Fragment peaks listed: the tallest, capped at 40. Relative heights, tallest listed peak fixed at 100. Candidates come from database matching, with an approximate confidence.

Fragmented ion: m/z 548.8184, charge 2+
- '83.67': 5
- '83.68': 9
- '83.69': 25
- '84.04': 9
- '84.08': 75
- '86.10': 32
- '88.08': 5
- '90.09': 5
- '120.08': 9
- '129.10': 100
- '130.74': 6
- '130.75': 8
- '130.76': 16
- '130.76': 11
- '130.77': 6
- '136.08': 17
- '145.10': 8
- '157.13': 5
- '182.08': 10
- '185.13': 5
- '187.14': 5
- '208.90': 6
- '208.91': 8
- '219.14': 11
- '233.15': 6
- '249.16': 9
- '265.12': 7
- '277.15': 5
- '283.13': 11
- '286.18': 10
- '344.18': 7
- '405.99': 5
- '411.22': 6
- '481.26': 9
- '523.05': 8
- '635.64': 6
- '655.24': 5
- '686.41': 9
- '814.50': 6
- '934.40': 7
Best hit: KTLTELKTY
How sure: 90%
Chemical formula: C50H85N11O16
Calculated monoisotopic mass: 1095.6176 Da
Precursor error: +4.3 ppm
Residues whose order the peaks leave open: K1-L6
Annotated peaks: imm. E-H2O = 84.04 | imm. K-NH3 = 84.08 | imm. L/I = 86.10 | imm. Y = 136.08 | y1 = 182.08 | y2-H2O = 265.12 | y2 = 283.13 | y3 = 411.22 | b6 = 686.41 | b7 = 814.50

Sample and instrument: Source organism: Homo sapiens. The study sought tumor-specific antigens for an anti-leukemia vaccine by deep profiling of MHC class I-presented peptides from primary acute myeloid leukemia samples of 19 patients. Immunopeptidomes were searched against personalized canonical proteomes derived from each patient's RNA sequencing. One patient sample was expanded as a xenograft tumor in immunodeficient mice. Conditions of this sample: material: leukemic blasts; clinical group: acute myeloid leukemia; extract: MHC class I peptides. No enzymatic digestion preceded the measurement of these peptides. Acquisition was done on Q Exactive HF.